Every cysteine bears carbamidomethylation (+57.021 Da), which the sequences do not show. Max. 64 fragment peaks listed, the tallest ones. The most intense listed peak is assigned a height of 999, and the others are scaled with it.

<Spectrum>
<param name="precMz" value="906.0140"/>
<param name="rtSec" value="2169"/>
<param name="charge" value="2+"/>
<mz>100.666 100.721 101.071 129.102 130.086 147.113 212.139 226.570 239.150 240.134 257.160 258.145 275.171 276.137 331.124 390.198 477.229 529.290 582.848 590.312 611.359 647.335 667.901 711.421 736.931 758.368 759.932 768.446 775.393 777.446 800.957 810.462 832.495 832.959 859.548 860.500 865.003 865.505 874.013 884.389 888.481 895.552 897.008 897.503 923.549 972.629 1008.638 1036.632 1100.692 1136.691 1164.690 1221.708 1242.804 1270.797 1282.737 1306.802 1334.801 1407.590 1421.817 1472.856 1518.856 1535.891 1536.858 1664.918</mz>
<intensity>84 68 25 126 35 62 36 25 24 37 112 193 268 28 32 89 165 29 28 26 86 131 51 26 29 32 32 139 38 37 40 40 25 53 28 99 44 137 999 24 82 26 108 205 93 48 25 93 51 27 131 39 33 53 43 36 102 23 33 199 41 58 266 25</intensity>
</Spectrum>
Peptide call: M[+15.9949]KPRPIAILQGLSDQK
P(correct): 99%
Matched intensity: 87%
Bonds covered: 12 of 15
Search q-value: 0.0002
Species: Homo sapiens
Neutral mass: 1810.013 Da
Annotation: Q immonium (101.071), y1-18 (129.102), y1-17 (130.086), y1 (147.113), b2-64 (212.139), y2-18 (257.160), y2-17 (258.145), y2 (275.171), b2 (276.137), internal SDQ (331.124), y3 (390.198), y4 (477.229), b4 (529.290), b10^2 (582.848), y5 (590.312), b11^2 (611.359), y6 (647.335), b12^2 (667.901), b13^2 (711.421), y7-17 (758.368), b14-18^2 (759.932), y14^2 (768.446), y7 (775.393), b7 (810.462), y15^2 (832.495), b15^2 (832.959), b8-64 (859.548), p-64^2 (874.013), y8 (888.481), a8 (895.552), p-18^2 (897.008), p-17^2 (897.503), b8 (923.549), b9-64 (972.629), a9 (1008.638), b9 (1036.632), b10-64 (1100.692), a10 (1136.691), b10 (1164.690), b11 (1221.708), b12-64 (1270.797), y12 (1282.737), a12 (1306.802), b12 (1334.801), b13 (1421.817), b14-64 (1472.856), b14-18 (1518.856), y14 (1535.891), b14 (1536.858), b15 (1664.918)

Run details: Taxon: Homo sapiens. Proteins were digested with trypsin. Recorded with HCD fragmentation (instrument: Q Exactive).